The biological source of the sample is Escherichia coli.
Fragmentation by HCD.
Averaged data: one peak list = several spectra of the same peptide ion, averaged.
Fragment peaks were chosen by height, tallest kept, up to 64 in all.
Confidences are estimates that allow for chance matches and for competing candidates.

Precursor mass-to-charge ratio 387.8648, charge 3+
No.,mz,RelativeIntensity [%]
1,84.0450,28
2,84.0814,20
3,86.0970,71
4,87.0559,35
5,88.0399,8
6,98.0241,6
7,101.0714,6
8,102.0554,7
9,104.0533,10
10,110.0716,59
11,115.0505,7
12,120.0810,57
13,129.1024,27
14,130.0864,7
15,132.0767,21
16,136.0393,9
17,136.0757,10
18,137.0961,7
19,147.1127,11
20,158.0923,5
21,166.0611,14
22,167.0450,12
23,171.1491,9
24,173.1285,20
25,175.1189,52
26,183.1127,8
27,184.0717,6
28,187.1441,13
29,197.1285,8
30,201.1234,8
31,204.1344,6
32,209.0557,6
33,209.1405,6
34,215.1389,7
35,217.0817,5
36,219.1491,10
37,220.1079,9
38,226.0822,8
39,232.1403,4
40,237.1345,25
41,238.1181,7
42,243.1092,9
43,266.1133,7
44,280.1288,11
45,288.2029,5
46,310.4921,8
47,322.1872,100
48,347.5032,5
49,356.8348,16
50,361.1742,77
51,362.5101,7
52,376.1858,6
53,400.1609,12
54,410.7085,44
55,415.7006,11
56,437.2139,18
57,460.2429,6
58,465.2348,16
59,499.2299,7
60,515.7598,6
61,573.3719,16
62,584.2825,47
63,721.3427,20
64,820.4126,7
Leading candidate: NQVVHFDFR
P(correct): 0.99
Mods: none | Chemical formula: C53H76N16O14 | Calculated mass: 1160.5727 Da | Share of listed intensity explained: 58% | Bond coverage: 7 of 8 | Protein: Adenylate cyclase (cyaA, P00936) | Residues: 568-576 | Taxon: Escherichia coli | Residues whose order the peaks leave open: N1-Q2
Identified fragments:
y1 175.1189
y2 322.1872
y3 437.2139
y4 584.2825
y5 721.3427
y5++ 361.1742
y6 820.4126
y6++ 410.7085
y7++ 460.2429
b2 243.1092
y1-NH3 158.0923
y8-NH3++ 515.7598
b2-NH3 226.0822
a1 87.0559
internal VH-CO 209.1405
internal VH 237.1345
internal HFD 400.1609
internal VHFD 499.2299
Imm-Q-NH3 84.0450
Imm-D 88.0399
Imm-Q 101.0714
Imm-H 110.0716
Imm-F 120.0810